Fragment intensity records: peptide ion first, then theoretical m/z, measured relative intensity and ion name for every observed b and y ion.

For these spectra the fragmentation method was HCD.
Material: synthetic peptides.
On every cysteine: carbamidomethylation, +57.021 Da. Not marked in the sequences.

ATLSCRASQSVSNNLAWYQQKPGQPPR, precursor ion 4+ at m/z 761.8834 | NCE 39
173.092, 157 b2
175.119, 206 y1
272.172, 47 y2
326.182, 30 y6++
369.224, 388 y3
373.208, 23 b4
390.230, 19 y7++
497.283, 24 y4
554.305, 69 y5
599.820, 68 y10++
651.357, 1000 y6
689.340, 53 b6
692.860, 57 y11++
728.378, 84 y12++
733.375, 18 y19+++
762.386, 385 y20+++
779.452, 187 y7
847.409, 61 b8
907.511, 141 y8
975.468, 61 b9
1035.569, 167 y9
1062.500, 78 b10
1161.568, 30 b11
1198.633, 200 y10
1384.712, 132 y11
1455.749, 95 y12

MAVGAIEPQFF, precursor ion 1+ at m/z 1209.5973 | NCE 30
166.086, 102 y1
203.085, 87 b2
313.155, 93 y2
359.175, 51 b4
430.212, 339 b5
441.213, 76 y3
538.266, 1000 y4
543.296, 136 b6
672.339, 91 b7
1044.518, 57 b10

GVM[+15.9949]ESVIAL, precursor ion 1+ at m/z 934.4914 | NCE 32
157.097, 166 b2
203.139, 37 y2
304.133, 1000 b3
316.223, 50 y3
433.175, 531 b4
520.207, 507 b5
619.276, 450 b6
732.360, 151 b7
803.397, 48 b8

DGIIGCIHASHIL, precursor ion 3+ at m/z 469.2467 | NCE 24
132.102, 123 y1
173.056, 30 b2
245.186, 42 y2
286.140, 176 b3
399.224, 25 b4
475.747, 32 y8++
504.258, 560 y9++
540.314, 21 y5
560.800, 1000 y10++
581.277, 28 b11++
617.342, 55 y11++
637.819, 12 b12++
645.853, 27 y12++
677.373, 39 y6
790.457, 10 y7
1007.509, 10 y9

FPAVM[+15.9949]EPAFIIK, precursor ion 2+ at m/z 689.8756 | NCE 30
147.113, 379 y1
245.128, 342 b2
260.197, 361 y2
316.166, 389 b3
373.281, 88 y3
415.234, 145 b4
482.762, 45 y8++
520.349, 37 y4
532.296, 60 y9++
562.269, 58 b5
616.341, 1000 y11++
688.439, 292 y6
691.312, 109 b6
817.482, 164 y7
859.402, 192 b8
964.517, 313 y8
1006.470, 202 b9
1063.586, 142 y9
1119.554, 162 b10
1134.623, 292 y10

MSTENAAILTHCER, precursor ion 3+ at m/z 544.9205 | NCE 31
175.119, 406 y1
219.080, 360 b2
301.129, 59 y4++
304.162, 94 y2
464.192, 276 y3
464.737, 193 y7++
500.256, 338 y8++
535.774, 432 y9++
592.796, 649 y10++
601.251, 385 y4
657.317, 442 y11++
702.299, 825 y5
707.841, 686 y12++
751.357, 1000 y13++
815.383, 907 y6
928.467, 713 y7
999.504, 409 y8
1070.541, 177 y9